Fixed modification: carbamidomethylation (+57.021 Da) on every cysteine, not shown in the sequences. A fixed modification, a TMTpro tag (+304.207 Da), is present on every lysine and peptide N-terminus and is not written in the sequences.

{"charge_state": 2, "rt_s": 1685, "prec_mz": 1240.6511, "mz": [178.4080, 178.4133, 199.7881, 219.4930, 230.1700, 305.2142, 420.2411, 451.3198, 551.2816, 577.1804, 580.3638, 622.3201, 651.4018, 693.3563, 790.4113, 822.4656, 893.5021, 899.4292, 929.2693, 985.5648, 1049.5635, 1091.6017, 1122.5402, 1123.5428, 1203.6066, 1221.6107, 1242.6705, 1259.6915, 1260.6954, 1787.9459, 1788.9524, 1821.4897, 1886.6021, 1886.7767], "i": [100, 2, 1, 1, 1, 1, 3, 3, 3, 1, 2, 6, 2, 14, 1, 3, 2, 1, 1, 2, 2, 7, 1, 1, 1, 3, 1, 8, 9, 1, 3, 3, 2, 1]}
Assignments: whole tag 305.2142; b1+ 420.2411; y1+ 451.3198; b2+ 551.2816; y2+ 580.3638; b3+ 622.3201; y3+ 651.4018; b4+ 693.3563; b5+ 790.4113; y5+ 822.4656; y6+ 893.5021; y8+ 1091.6017; b9+ 1122.5402; b9+ isotope 1123.5428; b10-H2O+ 1203.6066; b10+ 1221.6107; y10-NH3+ 1242.6705; y10+ 1259.6915; y10+ isotope 1260.6954; y16+ 1787.9459
Match: DMAAPGTSSVPAPTAGNAEK (confidence 99%)
PTMs: only the fixed ones | Monoisotopic mass: 2479.2874 Da | Backbone bonds with an ion: 13 of 19 | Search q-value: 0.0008 | Measured neutral mass: 2479.288 Da

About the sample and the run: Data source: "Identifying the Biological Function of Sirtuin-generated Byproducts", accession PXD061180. Organism(s): Homo sapiens. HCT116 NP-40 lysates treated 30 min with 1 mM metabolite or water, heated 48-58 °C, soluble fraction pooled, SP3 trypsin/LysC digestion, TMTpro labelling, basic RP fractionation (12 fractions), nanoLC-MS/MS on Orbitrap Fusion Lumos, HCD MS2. The sample: strain: HCT116; material: cell lysate; extract: soluble fraction after 48-58 °C heat gradient; multiplexed treatments: water control, O-acetyl-ADP-ribose, ADP-ribose, nicotinamide, NAD, AMP (1 mM each). Proteins were proteolysed with trypsin. Mass spectrometer: Orbitrap Fusion Lumos. Fragmentation method: HCD.